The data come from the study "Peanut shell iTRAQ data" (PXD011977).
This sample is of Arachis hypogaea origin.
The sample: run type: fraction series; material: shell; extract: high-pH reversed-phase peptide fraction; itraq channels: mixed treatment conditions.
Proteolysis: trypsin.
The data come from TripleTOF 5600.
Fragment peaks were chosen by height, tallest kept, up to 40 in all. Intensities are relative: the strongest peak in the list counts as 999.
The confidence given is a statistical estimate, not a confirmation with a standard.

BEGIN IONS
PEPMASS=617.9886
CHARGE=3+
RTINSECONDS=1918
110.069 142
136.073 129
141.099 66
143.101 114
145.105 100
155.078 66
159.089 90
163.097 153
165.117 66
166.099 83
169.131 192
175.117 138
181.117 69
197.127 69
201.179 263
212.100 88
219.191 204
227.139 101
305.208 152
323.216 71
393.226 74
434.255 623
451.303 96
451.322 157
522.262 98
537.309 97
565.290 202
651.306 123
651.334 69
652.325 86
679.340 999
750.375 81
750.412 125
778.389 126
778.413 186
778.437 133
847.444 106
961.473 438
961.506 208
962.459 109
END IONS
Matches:
* (+304.21)-EMNVIGGPVEEFAR, probability 0.99
Mods: an iTRAQ 8-plex tag on the N-terminus
Chemical formula: C74[13C]7H130N21[15N]O25S
Monoisotopic mass: 1850.9503 Da
Precursor error: -3.4 ppm
Bond coverage: 11 of 13
Precursor neutral mass: 1850.944 Da
Order not shown by the fragments: F12-A13
What each peak is: y(1) (175.117), internal PV (197.127), y(3) (393.226), b(1) (434.255), y(4) (522.262), a(2) (537.309), b(2) (565.290), y(5) (651.306), a(3) (651.334), b(3) (679.340), y(6) (750.375), a(4) (750.412), b(4) (778.413), y(7) (847.444), y(9) (961.473)